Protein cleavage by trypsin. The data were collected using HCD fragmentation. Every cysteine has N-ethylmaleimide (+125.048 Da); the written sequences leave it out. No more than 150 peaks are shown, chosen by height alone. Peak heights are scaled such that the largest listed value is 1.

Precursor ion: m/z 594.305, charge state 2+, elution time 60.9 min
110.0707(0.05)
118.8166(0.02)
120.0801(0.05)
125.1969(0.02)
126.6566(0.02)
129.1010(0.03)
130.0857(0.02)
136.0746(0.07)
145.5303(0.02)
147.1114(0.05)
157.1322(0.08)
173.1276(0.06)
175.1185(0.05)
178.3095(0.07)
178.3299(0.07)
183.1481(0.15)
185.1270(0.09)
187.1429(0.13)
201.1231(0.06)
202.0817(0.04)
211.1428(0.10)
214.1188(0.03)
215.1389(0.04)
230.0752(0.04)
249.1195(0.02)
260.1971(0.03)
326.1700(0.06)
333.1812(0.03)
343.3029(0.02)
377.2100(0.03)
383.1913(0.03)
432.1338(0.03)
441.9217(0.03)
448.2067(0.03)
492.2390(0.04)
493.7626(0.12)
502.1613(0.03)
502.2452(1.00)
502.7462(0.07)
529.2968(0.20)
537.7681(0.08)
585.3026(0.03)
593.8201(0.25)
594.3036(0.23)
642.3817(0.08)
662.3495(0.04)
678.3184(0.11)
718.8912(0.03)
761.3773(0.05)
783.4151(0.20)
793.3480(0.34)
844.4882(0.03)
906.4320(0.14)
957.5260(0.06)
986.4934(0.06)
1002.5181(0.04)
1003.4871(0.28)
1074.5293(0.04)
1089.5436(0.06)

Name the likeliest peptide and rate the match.
IAPLDWDTTR
Probability correct: 99%

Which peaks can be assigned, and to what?
- 157.13: a(2)
- 175.12: y(1)
- 183.15: internal-PL-CO
- 185.13: b(2)
- 211.14: internal-PL
- 326.17: internal-PLD
- 377.21: y(3)
- 492.24: y(4)
- 502.25: y(8)++
- 502.75: y(8)++ 13C
- 537.77: y(9)++
- 585.30: p-H2O++
- 594.30: p++
- 678.32: y(5)
- 793.35: y(6)
- 906.43: y(7)
- 1003.49: y(8)
- 1074.53: y(9)

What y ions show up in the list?
y1, y3, y4, y5, y6, y7, y8 and y9.

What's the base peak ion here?
At m/z 502.2452: y(8)++, corresponding to the last 8 residues (PLDWDTTR), charge 2+.

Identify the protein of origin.
Hsp90 chaperone protein kinase-targeting subunit (FGENESH: predicted gene_12.284, A0A0K3CMR0, Rhodotorula toruloides), residues 259 to 268; the same sequence is also encoded elsewhere (other genes: 1).

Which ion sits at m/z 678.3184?
m/z 678.3184 corresponds to y(5), i.e. the last 5 residues (WDTTR), charge 1+.